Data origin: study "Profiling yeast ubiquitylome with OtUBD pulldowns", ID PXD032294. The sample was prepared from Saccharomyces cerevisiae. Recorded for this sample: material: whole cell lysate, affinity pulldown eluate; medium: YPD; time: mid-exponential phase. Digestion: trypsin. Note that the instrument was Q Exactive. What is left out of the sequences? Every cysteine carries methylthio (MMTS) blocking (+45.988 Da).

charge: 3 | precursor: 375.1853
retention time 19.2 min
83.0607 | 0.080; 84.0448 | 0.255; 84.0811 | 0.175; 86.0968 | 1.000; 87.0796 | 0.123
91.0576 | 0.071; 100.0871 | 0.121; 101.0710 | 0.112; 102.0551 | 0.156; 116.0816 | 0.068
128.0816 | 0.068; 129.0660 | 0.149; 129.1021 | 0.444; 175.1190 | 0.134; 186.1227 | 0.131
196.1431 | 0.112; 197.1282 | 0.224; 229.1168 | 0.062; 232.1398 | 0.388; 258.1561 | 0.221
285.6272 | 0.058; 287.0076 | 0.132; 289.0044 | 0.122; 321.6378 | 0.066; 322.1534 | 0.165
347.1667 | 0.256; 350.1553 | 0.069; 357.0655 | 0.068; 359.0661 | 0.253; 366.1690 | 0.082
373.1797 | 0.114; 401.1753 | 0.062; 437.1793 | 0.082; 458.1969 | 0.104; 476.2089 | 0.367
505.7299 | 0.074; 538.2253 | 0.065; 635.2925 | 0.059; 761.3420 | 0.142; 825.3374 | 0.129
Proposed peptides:
1. IGKGETTDM[Oxidation]R | 99%
Intensity explained: 41%
Cleavages seen: 6 of 9
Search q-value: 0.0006
Neutral mass: 1122.534 Da
Order not shown by the fragments: G2-K3, G4-T6
Peak annotations: 175.12 (y1) | 322.15 (y2) | 437.18 (y3) | 538.23 (y4) | 825.34 (y7) | 505.73 (y9 2+) | 258.16 (y2-CH4SO) | 373.18 (y3-CH4SO) | 761.34 (y7-CH4SO) | 84.04 (imm(E-H2O)) | 84.08 (imm(K-NH3)) | 86.10 (imm(L/I)) | 102.06 (imm(E))